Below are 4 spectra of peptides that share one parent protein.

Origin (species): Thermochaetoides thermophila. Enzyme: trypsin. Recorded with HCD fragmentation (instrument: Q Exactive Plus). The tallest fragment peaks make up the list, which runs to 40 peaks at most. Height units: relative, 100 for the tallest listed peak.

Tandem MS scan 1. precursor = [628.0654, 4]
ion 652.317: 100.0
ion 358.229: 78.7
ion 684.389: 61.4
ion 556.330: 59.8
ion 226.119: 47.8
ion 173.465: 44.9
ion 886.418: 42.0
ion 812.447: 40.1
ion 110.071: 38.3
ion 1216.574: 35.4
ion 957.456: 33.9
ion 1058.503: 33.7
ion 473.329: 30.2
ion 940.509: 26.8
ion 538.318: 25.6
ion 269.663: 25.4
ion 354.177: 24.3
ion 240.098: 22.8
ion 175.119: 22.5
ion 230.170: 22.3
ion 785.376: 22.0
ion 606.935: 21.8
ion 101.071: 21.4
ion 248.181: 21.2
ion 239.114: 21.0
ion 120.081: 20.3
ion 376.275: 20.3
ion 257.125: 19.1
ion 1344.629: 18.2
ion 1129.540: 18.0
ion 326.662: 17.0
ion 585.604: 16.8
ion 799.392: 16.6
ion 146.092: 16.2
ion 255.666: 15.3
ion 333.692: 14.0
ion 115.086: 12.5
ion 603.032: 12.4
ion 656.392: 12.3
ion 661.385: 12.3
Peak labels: 175.119 y1+ +R, 652.317 y5+, 326.662 y5++, 799.392 y6+ +F, 886.418 y7+ +S, 957.456 y8+ +A, 1058.503 y9+ +T, 1129.540 y10+ +A, 1216.574 y11+ +S, 1344.629 y12+ +Q, 785.376 y14++ +PQ, 358.229 b1+ +[+229.1629]-Q, 556.330 b3+ +PT, 684.389 b4+ +Q, 812.447 b5+ +Q, 940.509 b6+ +Q, 538.318 b3-H2O+, 656.392 a4+, 226.119 int. QP, 257.125 int. QQ, 354.177 int. QQP, 101.071 imm. Q, 110.071 imm. H, 120.081 imm. F, 230.170 cleaved tag
First choice: [+229.1629]-QPTQQQPQQSATASFPQHDR
Reliability: 0.99

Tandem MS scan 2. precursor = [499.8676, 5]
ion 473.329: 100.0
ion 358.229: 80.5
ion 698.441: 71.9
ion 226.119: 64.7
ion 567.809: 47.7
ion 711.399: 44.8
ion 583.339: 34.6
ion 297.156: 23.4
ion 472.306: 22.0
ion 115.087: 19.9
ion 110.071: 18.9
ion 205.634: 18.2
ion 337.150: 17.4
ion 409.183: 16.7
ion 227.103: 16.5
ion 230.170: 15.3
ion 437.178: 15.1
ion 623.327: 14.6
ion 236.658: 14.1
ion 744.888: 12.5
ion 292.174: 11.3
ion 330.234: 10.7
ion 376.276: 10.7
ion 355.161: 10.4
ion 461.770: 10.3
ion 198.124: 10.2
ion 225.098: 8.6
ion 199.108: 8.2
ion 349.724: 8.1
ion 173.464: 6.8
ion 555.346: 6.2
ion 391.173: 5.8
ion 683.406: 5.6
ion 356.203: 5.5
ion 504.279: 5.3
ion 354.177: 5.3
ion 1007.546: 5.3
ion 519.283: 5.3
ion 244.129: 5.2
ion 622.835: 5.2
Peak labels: 376.276 y1+ +K[+229.1629], 473.329 y2+ +P, 698.441 y4+ +PQ, 349.724 y4++, 461.770 y6++ +SH, 519.283 y7++ +D, 567.809 y8++ +P, 744.888 y11++ +PEQ, 358.229 b1+ +[+229.1629]-Q, 583.339 b3+ +PQ, 711.399 b4+ +Q, 1007.546 b7+ +PQA, 622.835 y9-H2O++, 623.327 y9-NH3++, 330.234 a1+, 555.346 a3+, 683.406 a4+, 198.124 int. PQ-CO, 199.108 int. PE-CO, 225.098 int. SH, 226.119 int. PQ, 227.103 int. PE, 297.156 int. PQA, 337.150 int. PEQ-H2O, 354.177 int. PQQ, 355.161 int. PEQ, 437.178 int. PDSH, 110.071 imm. H, 230.170 cleaved tag
First choice: [+229.1629]-QPQQPQAPEQPDSHPQPK[+229.1629]
Reliability: 0.99

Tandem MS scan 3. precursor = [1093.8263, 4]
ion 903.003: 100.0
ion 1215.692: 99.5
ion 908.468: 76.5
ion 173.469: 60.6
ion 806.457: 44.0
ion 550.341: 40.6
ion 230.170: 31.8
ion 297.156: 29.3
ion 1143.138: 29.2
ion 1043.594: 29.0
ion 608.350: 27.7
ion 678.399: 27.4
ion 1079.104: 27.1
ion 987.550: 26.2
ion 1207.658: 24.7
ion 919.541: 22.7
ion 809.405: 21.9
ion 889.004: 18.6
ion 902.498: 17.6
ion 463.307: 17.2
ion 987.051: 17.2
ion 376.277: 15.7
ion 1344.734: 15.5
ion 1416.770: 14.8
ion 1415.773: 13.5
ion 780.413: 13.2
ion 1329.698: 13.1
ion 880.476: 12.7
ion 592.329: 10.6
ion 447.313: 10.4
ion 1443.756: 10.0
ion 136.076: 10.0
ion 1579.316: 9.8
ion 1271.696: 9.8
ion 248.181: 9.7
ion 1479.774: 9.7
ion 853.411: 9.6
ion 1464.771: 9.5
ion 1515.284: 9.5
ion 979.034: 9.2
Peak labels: 376.277 y1+ +K[+229.1629], 463.307 y2+ +S, 550.341 y3+ +S, 678.399 y4+ +Q, 806.457 y5+ +Q, 919.541 y6+ +L, 1215.692 y9+ +PAQ, 608.350 y9++, 1344.734 y10+ +E, 1415.773 y11+ +A, 592.329 b3+ +[+229.1629]-SQF, 780.413 b5+ +TS, 908.468 b6+ +Q, 903.003 b12++, 987.051 b14++ +PA, 1043.594 b15++ +L, 1079.104 b16++ +A, 1143.138 b17++ +Q, 1207.658 b18++ +E, 1271.696 b19++ +Q, 1443.756 b23++, 1579.316 b26++ +AAE, 880.476 a6+, 297.156 int. PAQ, 230.170 cleaved tag, 987.550 b14++ M+1, 1416.770 y11+ M+1
First choice: [+229.1629]-SQFTSQPQTVNK[+229.1629]PALAQEQDSAAAAEPAQLQQSSK[+229.1629]
Reliability: 0.99

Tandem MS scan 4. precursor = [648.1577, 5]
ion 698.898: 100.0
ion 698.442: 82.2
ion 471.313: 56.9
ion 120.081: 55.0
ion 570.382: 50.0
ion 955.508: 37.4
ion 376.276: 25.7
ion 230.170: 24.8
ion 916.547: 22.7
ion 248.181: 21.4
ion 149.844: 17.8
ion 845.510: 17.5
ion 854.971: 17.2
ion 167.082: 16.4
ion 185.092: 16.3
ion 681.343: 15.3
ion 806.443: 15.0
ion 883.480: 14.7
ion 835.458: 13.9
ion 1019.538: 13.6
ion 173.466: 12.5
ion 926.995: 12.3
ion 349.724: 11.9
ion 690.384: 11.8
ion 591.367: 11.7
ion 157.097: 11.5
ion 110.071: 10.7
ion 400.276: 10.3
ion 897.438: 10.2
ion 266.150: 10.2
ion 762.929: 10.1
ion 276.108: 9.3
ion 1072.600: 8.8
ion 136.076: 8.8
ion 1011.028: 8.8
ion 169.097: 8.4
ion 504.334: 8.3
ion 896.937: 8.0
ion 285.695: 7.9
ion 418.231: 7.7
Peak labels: 376.276 y1+ +K[+229.1629], 504.334 y2+ +Q, 591.367 y3+ +S, 1072.600 y7+, 698.898 y10++ +PAR, 762.929 y11++ +Q, 806.443 y12++ +S, 854.971 y13++ +P, 883.480 y14++ +G, 926.995 y15++ +S, 955.508 y16++ +G, 1019.538 y17++ +Q, 400.276 b2+ +[+229.1629]-AV, 471.313 b3+ +A, 570.382 b4+ +V, 698.442 b5+ +Q, 845.510 b6+ +F, 916.547 b7+ +A, 690.384 y10-NH3++, 1011.028 y17-NH3++, 157.097 int. PS-CO, 167.082 int. PS-H2O, 169.097 int. AP, 185.092 int. PS, 120.081 imm. F, 230.170 cleaved tag
First choice: [+229.1629]-AVAVQFAPSVQGSGPSQPARPQQQSQK[+229.1629]
Reliability: 0.99

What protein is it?
Uncharacterized protein (CTHT_0011520, G0S0W9, Chaetomium thermophilum).